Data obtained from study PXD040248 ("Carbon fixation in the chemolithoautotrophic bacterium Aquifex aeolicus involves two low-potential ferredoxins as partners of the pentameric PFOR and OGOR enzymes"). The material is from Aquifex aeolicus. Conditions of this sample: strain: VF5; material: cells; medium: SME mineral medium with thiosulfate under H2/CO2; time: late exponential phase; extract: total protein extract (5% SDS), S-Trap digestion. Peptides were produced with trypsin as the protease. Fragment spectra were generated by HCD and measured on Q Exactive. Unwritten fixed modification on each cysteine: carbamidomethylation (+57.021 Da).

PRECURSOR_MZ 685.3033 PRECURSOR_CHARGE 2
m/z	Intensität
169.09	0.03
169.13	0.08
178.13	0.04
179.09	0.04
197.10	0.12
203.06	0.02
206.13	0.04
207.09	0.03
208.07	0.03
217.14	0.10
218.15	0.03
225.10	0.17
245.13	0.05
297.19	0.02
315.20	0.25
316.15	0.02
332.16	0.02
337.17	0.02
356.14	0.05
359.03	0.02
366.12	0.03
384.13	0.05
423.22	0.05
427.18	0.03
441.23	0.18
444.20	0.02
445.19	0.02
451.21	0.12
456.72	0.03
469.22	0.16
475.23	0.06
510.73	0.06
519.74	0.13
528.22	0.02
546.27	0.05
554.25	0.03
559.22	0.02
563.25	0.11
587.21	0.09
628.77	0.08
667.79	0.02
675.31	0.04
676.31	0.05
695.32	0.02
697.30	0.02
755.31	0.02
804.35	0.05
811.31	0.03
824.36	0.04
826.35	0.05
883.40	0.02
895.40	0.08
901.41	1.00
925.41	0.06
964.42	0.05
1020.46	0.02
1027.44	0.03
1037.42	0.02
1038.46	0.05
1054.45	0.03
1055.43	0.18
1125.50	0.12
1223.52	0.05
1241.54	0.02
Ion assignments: y7 at 925.41, y6 at 826.35, b4-18 at 427.18, y8 at 1054.45, b3 at 316.15, y5 at 697.30, b4 at 445.19, b2 at 203.06
First choice: SDLEVEYEEEK (85%)
PTMs: none
Theoretical neutral mass: 1368.5933 Da
Precursor error: -0.9 ppm
Intensity explained: 5%
Cleavages seen: 5 of 10
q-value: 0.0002
Protein match: Valine--tRNA ligase (valS, O67411)
Species: Aquifex aeolicus
Measured neutral mass: 1368.592 Da
Order not shown by the fragments: S1-D2, Y7-K11